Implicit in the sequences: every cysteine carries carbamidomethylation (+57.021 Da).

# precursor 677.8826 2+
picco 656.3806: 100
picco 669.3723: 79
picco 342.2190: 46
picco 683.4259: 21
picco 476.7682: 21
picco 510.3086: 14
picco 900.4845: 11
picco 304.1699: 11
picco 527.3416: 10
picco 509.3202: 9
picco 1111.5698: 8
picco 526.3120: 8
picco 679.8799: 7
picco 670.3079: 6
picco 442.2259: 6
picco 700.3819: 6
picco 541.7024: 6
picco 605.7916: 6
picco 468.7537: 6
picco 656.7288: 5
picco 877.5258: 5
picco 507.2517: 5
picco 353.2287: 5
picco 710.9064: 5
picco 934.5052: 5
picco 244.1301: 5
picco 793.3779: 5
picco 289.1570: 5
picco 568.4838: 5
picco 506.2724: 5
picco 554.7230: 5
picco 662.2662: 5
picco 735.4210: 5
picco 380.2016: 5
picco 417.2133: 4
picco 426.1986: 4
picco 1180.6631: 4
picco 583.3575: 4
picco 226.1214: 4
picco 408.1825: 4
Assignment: [Carbamyl]-FLVGPDGVPVRR
Probability: 35%
Runners-up: none
Measured neutral mass: 1353.751 Da
Peak assignments: {"669.3723": "precursor-NH3^2", "342.2190": "y6^2", "683.4259": "y6", "476.7682": "y9^2", "510.3086": "y4-NH3", "304.1699": "b2", "527.3416": "y4", "526.3120": "y10^2", "353.2287": "internal-PVR", "934.5052": "y9-H2O", "1180.6631": "b11"}

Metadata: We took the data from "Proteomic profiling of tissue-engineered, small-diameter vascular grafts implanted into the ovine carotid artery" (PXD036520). The biological source of the sample is Ovis aries. The proteins underwent trypsin digestion. Data acquired on timsTOF Pro.